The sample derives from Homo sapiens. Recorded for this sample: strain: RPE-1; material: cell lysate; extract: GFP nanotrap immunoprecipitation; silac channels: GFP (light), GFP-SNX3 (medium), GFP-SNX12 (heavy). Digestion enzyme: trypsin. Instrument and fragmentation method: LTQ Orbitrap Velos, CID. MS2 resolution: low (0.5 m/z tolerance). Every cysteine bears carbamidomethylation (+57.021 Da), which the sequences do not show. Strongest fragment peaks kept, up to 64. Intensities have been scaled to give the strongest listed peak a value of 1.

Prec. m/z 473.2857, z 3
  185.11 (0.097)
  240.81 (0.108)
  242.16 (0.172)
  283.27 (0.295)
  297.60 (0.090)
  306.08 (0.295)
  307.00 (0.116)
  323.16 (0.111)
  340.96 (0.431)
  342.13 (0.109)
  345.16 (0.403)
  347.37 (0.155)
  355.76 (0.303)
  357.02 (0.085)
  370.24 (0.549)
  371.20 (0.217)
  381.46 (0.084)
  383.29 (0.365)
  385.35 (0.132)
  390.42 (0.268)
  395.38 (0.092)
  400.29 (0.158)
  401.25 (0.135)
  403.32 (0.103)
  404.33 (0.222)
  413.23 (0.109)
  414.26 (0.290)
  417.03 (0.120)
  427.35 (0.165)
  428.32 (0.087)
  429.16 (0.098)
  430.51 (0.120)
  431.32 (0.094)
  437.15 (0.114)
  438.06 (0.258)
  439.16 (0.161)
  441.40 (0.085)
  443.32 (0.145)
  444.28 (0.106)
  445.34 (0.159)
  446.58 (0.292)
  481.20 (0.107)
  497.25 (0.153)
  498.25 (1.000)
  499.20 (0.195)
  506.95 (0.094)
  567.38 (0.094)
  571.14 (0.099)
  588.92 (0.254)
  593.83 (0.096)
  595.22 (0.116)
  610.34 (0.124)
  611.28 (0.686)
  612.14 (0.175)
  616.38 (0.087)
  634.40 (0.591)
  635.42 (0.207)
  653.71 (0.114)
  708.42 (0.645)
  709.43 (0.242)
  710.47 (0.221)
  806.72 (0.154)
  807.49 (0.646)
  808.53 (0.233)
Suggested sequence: LR(+10.01)LDSIVIQQGR(+10.01) (0.99)
Mods: a heavy SILAC label on R2 and a heavy SILAC label on R12; Formula: C48[13C]12H108N12[15N]8O18; Precursor mass error: +2.6 ppm; Intensity explained: 41%; Measured neutral mass: 1416.835 Da; Stretches of unproven order: L1-I6
Matched peaks:
mz,ion
185.11,y1
242.16,y2
355.76,y6 2+
370.24,y3
404.33,b7 2+
481.20,y4-NH3
498.25,y4
499.20,y4 iso1
567.38,a5
588.92,b10 2+
611.28,y5
612.14,y5 iso1
708.42,b6
709.43,b6 iso1
807.49,b7
808.53,b7 iso1